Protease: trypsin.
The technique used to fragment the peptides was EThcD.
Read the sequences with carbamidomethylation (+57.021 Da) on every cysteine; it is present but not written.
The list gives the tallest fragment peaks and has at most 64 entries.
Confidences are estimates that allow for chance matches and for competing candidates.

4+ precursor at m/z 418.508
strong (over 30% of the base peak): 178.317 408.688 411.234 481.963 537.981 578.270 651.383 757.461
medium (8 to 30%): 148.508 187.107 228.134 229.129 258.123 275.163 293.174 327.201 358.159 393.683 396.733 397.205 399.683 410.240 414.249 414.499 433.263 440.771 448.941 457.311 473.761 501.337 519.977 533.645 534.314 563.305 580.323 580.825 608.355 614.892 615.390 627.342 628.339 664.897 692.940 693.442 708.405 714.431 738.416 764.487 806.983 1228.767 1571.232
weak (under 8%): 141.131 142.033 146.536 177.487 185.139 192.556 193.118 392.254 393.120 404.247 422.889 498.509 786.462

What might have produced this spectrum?
LNVITLHLPPLRER [confident]

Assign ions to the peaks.
c13++ at 757.461 | y12+++ at 481.963 | c12++ isotope at 693.442 | z10++ at 608.355 | c12++ at 692.940 | y7++ at 440.771 | y13+++ at 519.977 | c4 at 457.311 | b2 at 228.134 | z11++ at 664.897 | precursor-NH3++++ at 414.249 | z12++ at 714.431 | y11+++ at 448.941 | b3 at 327.201 | c11++ isotope at 615.390 | precursor-NH3++++ isotope at 414.499 | c11 at 1228.767 | c11++ at 614.892

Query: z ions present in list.
z10, z11 and z12.

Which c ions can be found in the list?
c4, c11, c12 and c13.